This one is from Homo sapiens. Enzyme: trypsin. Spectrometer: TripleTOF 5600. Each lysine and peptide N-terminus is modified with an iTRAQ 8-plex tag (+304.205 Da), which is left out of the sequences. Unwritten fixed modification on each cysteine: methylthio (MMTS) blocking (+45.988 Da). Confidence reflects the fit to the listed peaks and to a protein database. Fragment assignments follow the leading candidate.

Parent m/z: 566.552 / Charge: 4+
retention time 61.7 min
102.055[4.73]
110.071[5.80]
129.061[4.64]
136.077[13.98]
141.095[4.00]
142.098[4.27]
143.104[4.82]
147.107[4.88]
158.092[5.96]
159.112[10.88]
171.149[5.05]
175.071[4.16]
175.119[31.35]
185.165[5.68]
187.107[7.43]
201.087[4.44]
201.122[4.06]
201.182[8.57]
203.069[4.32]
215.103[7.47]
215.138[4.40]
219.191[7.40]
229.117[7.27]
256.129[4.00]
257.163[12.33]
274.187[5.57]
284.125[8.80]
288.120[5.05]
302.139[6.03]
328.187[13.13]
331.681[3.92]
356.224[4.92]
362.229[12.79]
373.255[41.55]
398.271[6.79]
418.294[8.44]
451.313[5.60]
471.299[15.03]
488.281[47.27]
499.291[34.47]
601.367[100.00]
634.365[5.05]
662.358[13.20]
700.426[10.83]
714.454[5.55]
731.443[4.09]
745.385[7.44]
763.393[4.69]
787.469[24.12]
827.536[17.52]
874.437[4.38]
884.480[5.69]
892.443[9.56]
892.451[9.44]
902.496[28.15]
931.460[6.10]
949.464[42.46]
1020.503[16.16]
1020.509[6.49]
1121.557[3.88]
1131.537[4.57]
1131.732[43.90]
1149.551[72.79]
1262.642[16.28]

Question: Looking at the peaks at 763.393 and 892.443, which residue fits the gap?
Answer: Spacing 129.050 -> glutamate (E), residue mass 129.043.

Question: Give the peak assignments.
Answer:
175.119 → y1
274.187 → y2
373.255 → y3
488.281 → y4
601.367 → y5
700.426 → y6
787.469 → y7
902.496 → y8
362.229 → b1
499.291 → b2
662.358 → b3
331.681 → b3++
763.393 → b4
892.443 → b5
949.464 → b6
1020.503 → b7
1149.551 → b8
1262.642 → b9
158.092 → y1-NH3
257.163 → y2-NH3
356.224 → y3-NH3
884.480 → y8-H2O
745.385 → b4-H2O
874.437 → b5-H2O
931.460 → b6-H2O
1131.537 → b8-H2O
471.299 → a2
634.365 → a3
1121.557 → a8
159.112 → int SV-CO
187.107 → int SV
201.087 → int AE
201.122 → int LD-CO
215.103 → int VD
229.117 → int LD
288.120 → int TEG
328.187 → int LVD
102.055 → imm. E
110.071 → imm. H
136.077 → imm. Y

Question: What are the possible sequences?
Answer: GHYTEGAELVDSVLDVVR
Est. probability: 0.99

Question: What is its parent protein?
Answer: Tubulin beta-3 chain (TUBB3, Q13509), residues 104 to 121 (other genes whose proteins hold it: 4).

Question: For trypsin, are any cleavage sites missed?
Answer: No.